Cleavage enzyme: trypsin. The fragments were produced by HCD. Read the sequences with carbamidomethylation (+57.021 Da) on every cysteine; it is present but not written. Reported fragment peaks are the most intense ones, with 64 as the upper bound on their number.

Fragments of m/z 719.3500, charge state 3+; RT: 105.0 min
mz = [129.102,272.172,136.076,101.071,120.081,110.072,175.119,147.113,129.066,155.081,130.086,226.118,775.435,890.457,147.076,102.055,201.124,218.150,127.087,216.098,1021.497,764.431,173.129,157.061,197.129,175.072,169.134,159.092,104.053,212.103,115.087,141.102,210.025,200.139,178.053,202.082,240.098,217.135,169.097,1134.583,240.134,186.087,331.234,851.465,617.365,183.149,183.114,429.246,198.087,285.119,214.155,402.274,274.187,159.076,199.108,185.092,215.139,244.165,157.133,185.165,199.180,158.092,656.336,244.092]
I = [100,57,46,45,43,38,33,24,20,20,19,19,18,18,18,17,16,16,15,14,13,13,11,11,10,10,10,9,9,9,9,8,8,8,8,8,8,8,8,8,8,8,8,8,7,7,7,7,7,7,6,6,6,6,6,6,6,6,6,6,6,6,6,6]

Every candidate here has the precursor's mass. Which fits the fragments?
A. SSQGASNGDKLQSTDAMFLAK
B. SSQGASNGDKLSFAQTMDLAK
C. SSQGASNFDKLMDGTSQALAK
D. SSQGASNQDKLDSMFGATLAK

Answer: C (SSQGASNFDKLMDGTSQALAK). Matching b and y ions: 4 for A, 4 for B, 10 for C and 4 for D.

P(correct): 99%
Explained peaks: 147.113 = y1+, 218.150 = y2+, 331.234 = y3+, 402.274 = y4+, 617.365 = y6+, 775.435 = y8+, 890.457 = y9+, 1021.497 = y10+, 1134.583 = y11+, 175.072 = b2+, 129.102 = y1-H2O+, 130.086 = y1-NH3+, 200.139 = y2-H2O+, 201.124 = y2-NH3+, 157.061 = b2-H2O+, 285.119 = b3-H2O+, 147.076 = a2+, 198.087 = GAS-H2O internal, 216.098 = GAS internal, 101.071 = immonium Q, 104.053 = immonium M, 120.081 = immonium F